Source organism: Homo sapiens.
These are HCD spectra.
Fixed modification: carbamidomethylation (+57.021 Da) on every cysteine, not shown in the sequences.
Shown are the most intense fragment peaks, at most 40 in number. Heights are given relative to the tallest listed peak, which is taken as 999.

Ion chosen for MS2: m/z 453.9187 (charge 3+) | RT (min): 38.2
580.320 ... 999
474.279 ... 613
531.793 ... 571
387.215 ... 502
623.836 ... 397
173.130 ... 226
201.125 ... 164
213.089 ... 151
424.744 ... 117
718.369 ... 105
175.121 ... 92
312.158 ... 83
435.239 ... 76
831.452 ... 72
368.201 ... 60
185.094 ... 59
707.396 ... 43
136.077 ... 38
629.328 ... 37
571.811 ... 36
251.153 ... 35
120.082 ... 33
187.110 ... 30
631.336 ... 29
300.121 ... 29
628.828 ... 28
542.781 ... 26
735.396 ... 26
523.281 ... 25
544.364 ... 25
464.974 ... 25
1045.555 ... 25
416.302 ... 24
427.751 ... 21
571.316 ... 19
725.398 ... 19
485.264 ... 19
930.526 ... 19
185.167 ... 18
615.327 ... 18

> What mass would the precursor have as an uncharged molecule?
With 1.00728 as the proton mass, (m/z − 1.00728) × 3 = 1358.734 Da.

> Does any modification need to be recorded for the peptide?
Modifications to report: none.

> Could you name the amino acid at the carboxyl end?
R (arginine).

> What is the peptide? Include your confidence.
1. ISPDVLSGRPYR: 99%

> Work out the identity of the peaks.
y1 (175.121); y3 (435.239); y6 (735.396); y6 2+ (368.201); y7 2+ (424.744); y8 2+ (474.279); y9 2+ (531.793); y10 2+ (580.320); y10 3+ (387.215); y11 2+ (623.836); b2 (201.125); y5-NH3 (631.336); y6-NH3 (718.369); y7-NH3 (831.452); y8-NH3 (930.526); y9-NH3 (1045.555); y9-NH3 2+ (523.281); y10-H2O 2+ (571.316); y10-NH3 2+ (571.811); y11-NH3 2+ (615.327); a2 (173.130); internal SP (185.094); internal PD (213.089); internal SPD (300.121); internal PDV (312.158); Imm-Y (136.077)